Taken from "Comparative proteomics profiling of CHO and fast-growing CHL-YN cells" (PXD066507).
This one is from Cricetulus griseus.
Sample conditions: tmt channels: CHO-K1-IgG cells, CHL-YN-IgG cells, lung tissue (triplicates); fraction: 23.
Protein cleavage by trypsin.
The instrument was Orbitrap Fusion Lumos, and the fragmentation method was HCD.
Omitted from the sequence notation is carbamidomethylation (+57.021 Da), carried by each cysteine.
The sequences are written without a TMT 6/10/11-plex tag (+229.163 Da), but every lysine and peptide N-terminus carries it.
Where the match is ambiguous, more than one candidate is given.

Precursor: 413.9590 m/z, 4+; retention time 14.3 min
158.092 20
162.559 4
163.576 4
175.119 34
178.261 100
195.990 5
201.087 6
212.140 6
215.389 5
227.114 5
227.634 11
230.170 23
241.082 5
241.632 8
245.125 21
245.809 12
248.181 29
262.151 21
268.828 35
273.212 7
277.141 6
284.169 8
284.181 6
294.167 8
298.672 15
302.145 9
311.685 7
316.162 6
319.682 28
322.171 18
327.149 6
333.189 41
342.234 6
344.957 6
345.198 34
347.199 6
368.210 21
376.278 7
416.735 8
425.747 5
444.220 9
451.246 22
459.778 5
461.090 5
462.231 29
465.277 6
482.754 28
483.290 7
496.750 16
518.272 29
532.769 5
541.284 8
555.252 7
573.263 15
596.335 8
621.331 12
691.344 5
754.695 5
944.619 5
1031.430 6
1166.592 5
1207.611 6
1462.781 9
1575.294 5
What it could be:
- DHRPPCAQEASR, very high
Elemental formula: C64[13C]4H110N23[15N]O22S | Mass error: +1.0 ppm | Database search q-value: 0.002
Annotation:
158.092	y1-17
175.119	y1
230.170	intact tag
241.632	b2^2
245.125	y2-17
245.809	b4^3
262.151	y2
316.162	y3-17
319.682	b3^2
333.189	y3
345.198	b1
368.210	b4^2
416.735	b5^2
444.220	y4-18
462.231	y4
496.750	b6^2
573.263	y5-17
621.331	b3-17